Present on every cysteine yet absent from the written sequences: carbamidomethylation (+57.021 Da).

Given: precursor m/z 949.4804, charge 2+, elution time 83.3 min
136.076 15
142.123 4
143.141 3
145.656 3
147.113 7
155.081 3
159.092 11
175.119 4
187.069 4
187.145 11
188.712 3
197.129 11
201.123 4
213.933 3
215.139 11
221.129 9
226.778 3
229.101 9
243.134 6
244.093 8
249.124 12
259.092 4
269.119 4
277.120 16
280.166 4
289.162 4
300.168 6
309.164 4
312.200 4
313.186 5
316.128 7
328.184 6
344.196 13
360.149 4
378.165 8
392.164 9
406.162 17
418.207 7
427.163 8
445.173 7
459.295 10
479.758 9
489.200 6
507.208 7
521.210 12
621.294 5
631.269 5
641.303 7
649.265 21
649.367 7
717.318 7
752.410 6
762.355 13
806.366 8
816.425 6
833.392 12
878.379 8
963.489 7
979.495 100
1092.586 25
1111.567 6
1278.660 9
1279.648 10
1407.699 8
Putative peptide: LTFEEWLPMYEQLAK, probability 99%
Elemental formula: C90H132N18O25S
Precursor error: +6.9 ppm
Cleavages seen: 7 of 14
Peak identities: {"y8": 979.495, "y9": 1092.586, "int. PMYEQ": 649.265, "int. FEE": 406.162, "int. FE": 277.120, "Y immonium": 136.076, "b3-H2O": 344.196, "int. PMYEQL": 762.355, "int. PMYE": 521.210, "y13-H2O 2+": 833.392, "int. TF": 249.124, "b2": 215.139, "b2-H2O": 197.129, "a2": 187.145, "W immonium": 159.092, "y4": 459.295, "int. TF-CO": 221.129, "y10": 1278.660, "int. PM": 229.101, "int. PMY": 392.164, "y11": 1407.699, "int. EEW-H2O": 427.163, "b6": 806.366, "int. TFE": 378.165, "y1": 147.113, "int. EW": 316.128, "int. TFEE": 507.208, "int. EEW": 445.173, "int. QLA": 313.186, "int. EE": 259.092, "y2-NH3": 201.123}

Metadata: Digested with trypsin. Fragmentation by HCD.